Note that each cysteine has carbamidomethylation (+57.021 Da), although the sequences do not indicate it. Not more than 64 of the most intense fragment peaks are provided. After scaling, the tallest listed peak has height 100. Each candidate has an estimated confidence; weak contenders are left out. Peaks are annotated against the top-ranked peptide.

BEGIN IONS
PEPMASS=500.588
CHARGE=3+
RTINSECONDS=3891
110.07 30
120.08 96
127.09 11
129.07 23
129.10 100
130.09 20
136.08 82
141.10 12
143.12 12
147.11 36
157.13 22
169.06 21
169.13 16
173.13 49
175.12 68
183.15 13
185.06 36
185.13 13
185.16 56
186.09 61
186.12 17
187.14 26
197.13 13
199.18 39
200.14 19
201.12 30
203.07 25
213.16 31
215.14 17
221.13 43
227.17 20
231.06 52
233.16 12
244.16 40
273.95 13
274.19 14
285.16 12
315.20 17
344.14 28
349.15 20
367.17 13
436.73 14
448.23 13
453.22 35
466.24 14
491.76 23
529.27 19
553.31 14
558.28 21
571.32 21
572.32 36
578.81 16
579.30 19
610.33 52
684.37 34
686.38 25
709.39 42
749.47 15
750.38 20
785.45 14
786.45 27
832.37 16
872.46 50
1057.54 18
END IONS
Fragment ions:
y1 +K 147.11
y2 +P 244.16
y3 +A 315.20
y5 +HT 553.31
y6 +G 610.33
y7 +V 709.39
y8 +Y 872.46
y8^2 436.73
y10 +GQ 1057.54
y10^2 529.27
y11^2 +V 578.81
b2 +DD 231.06
b3 +L 344.14
y1-18 129.10
y1-17 130.09
y9-18^2 491.76
a2 203.07
int. VGQ 285.16
int. GQY 349.15
int. GHTA 367.17
immonium H 110.07
immonium Y 136.08
y11^2 M+1 579.30
Hits: {"DDLVGQYVGHTAPK": "near certain"}
Modifications: none
Formula: C66H102N18O22
Share of listed intensity explained: 40%
Precursor neutral mass: 1498.742 Da
Stretches of unproven order: G5-Q6, H10-T11

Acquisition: The sample: organism: bacterioplankton community (unclassified bacteria); material: seawater, 0.2-3 µm filter fraction (free-living bacteria); setting: coastal North Sea, 1 m depth, spring phytoplankton bloom; time: sampling day 7; time of day: 9 pm (late); fraction: gel slice 19. Proteins were subjected to digestion with trypsin. Fragmentation by HCD; spectra measured on Q Exactive.